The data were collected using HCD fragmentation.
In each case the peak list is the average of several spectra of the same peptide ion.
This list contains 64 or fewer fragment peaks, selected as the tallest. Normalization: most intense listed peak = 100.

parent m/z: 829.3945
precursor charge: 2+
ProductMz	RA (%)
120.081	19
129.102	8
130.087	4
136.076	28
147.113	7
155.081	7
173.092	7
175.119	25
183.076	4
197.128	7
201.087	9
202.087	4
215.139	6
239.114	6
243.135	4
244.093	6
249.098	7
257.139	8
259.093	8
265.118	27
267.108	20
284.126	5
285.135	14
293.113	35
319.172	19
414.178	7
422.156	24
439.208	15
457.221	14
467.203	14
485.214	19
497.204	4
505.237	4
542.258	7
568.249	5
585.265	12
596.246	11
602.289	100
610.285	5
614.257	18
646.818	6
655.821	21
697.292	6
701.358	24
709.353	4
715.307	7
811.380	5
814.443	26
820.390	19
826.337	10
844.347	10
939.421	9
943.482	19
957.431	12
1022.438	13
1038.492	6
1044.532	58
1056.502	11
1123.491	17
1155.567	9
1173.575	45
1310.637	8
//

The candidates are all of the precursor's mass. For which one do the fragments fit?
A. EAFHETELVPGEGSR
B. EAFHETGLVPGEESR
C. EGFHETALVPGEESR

The answer is EAFHETELVPGEGSR, option A. Looking at matched b and y ions, we get 18 for A, 10 for B and 1 for C.

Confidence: high, 99%
What each peak is:
* 602.289 = y6+
* 1044.532 = y10+
* 1173.575 = y11+
* 814.443 = y8+
* 175.119 = y1+
* 701.358 = y7+
* 655.821 = y12++
* 267.108 = internal HE
* 485.214 = b4+
* 820.390 = precursor-H2O++
* 943.482 = y9+
* 120.081 = imm F
* 319.172 = y3+
* 614.257 = b5+
* 467.203 = b4-H2O+
* 285.135 = internal FH
* 457.221 = a4+
* 585.265 = y6-NH3+
* 957.431 = b8+
* 1056.502 = b9+
* 596.246 = b5-H2O+
* 826.337 = b7-H2O+
* 844.347 = b7+
* 1155.567 = y11-H2O+
* 939.421 = b8-H2O+
* 201.087 = b2+
* 257.139 = internal FH-CO
* 1310.637 = y12+
* 249.098 = internal HE-H2O
* 173.092 = a2+
* 715.307 = b6+
* 197.128 = internal VP
* 414.178 = internal FHE
* 155.081 = internal PG
* 1038.492 = b9-H2O+
* 215.139 = internal EL-CO
* 646.818 = y12-H2O++
* 697.292 = b6-H2O+
* 244.093 = internal GEG
* 239.114 = internal HE-CO
* 284.126 = internal PGE
* 505.237 = y5+
* 183.076 = b2-H2O+
* 497.204 = internal HETE
* 243.135 = internal EL